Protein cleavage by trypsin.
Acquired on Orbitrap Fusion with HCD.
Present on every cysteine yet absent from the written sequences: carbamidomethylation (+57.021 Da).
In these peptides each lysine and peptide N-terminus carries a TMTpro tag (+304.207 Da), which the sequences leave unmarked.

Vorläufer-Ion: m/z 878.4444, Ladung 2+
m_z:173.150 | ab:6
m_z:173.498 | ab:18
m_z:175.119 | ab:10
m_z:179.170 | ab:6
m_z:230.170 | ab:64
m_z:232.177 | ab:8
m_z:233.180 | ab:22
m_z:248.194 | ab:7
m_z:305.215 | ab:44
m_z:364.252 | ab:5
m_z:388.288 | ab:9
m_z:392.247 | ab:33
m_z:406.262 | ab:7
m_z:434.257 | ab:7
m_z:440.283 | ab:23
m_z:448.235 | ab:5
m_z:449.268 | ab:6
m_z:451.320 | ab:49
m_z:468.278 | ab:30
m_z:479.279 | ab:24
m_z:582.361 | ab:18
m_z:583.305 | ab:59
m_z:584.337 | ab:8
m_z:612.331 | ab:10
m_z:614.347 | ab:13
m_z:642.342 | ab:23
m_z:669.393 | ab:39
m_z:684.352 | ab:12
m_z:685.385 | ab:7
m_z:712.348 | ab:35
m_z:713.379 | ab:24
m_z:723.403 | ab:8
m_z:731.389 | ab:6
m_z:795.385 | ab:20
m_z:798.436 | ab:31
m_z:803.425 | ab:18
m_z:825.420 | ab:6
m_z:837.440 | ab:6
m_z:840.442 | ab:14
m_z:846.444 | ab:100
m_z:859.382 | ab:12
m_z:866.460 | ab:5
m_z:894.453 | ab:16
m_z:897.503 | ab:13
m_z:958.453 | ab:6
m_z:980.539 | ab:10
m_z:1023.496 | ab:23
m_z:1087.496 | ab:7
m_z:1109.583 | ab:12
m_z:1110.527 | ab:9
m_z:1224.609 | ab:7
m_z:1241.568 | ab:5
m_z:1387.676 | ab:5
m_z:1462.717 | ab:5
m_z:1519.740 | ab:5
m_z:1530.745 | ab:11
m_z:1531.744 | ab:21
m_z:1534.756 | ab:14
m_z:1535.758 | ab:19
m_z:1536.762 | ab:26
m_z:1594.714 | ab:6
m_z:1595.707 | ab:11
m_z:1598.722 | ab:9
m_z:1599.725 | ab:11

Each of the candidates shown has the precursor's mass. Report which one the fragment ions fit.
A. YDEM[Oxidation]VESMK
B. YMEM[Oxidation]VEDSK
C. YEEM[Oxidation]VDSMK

The peptide is YDEM[Oxidation]VESMK (A). In terms of matched b and y ions, the counts are 11 for A, 2 for B and 5 for C.

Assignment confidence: 99%
Matched peaks: 305.215: cleaved tag | 440.283: a1 | 451.320: y1 | 468.278: b1 | 582.361: y2 | 583.305: b2 | 669.393: y3 | 684.352: a3 | 712.348: b3 | 795.385: b4-64 | 798.436: y4 | 846.444: prec-64^2 | 859.382: b4 | 894.453: b5-64 | 897.503: y5 | 958.453: b5 | 980.539: y6-64 | 1023.496: b6-64 | 1087.496: b6 | 1109.583: y7-64 | 1110.527: b7-64 | 1224.609: y8-64 | 1241.568: b8-64